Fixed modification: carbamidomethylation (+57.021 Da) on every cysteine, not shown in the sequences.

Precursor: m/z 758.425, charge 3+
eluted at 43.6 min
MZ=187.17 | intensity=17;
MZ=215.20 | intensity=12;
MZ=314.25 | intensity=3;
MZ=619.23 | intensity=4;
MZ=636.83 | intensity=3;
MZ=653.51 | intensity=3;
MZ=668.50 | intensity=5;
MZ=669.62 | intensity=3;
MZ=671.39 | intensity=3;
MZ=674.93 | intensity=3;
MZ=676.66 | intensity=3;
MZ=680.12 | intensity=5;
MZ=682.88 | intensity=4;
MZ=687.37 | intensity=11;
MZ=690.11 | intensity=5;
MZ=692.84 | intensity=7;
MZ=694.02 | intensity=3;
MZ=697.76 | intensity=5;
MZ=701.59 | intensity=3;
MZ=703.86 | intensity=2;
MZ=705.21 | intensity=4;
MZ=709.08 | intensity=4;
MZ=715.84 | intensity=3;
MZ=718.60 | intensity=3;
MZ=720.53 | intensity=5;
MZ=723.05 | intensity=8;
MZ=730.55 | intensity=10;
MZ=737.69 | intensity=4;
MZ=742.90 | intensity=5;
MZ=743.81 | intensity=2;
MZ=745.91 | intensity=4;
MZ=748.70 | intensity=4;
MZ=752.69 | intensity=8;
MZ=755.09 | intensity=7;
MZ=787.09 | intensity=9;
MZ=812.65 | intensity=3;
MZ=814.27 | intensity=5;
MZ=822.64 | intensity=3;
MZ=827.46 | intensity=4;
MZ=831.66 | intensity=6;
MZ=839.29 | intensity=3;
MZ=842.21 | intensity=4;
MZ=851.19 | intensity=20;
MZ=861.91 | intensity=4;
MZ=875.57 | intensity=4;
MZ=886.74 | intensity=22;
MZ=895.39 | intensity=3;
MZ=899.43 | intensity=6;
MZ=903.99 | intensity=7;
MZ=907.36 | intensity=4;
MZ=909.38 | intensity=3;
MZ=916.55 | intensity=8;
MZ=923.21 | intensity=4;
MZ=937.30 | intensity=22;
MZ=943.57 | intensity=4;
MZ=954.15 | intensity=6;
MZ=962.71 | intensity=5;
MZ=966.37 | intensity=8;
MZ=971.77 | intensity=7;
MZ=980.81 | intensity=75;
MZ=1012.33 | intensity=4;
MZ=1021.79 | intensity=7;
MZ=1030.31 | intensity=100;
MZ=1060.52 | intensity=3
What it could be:
1. TIVSTAQITQTTQRQARIEK: 90%
PTMs: none | Molecular formula: C95H169N31O33 | Share of listed intensity explained: 59% | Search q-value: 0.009 | Source protein: Titin (TTN, A0ABM5EUM0) | Position in protein: 207-226 | Species: Pogona vitticeps | Order not shown by the fragments: T1-I2, Q10-K20
Peak identities: 187.17 a2 | 215.20 b2 | 314.25 b3 | 680.12 y11^2 | 687.37 b13^2 or y18^3 | 730.55 y12^2 | 752.69 precursor-H2O^3 | 787.09 y13^2 | 851.19 y14^2 | 886.74 y15^2 | 937.30 y16^2 | 980.81 y17^2 | 1030.31 y18^2

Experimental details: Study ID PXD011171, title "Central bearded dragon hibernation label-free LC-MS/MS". The sample analysed here came from Pogona vitticeps. The enzyme used for digestion was trypsin. The data come from Orbitrap Fusion Lumos. Fragments were measured at unit resolution, so match them within 0.5 m/z.